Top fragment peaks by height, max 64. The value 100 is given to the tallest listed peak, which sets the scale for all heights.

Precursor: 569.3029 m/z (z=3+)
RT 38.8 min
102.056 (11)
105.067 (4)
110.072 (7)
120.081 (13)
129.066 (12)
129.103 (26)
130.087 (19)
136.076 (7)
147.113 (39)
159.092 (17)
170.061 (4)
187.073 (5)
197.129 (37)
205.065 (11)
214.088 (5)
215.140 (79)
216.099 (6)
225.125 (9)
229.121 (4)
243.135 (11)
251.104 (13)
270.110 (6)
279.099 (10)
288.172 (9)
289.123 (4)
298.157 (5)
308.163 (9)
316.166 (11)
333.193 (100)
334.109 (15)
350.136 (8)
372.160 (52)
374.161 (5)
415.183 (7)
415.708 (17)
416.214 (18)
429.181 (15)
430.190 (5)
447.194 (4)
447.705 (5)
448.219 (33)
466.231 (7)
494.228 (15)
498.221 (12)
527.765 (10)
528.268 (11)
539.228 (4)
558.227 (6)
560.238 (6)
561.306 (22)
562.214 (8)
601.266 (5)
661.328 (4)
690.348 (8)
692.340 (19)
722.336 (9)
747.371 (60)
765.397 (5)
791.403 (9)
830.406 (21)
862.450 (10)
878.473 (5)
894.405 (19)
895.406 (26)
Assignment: PMPVASFIAGTVAGQMK isolated at M+1 (toss-up)
Annotated peaks: 120.081 is Imm-F, 129.103 is y1-H2O, 130.087 is y1-NH3, 147.113 is y1, 298.157 is a3, 791.403 is y8, 862.450 is y9

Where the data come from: The analysed material came from Saccharomyces cerevisiae. The sample: material: mitochondria; genotype: wild type; method: Orbitrap Exploris 480, DDA positive mode. Protein digestion was performed with trypsin. The fragments were produced by HCD.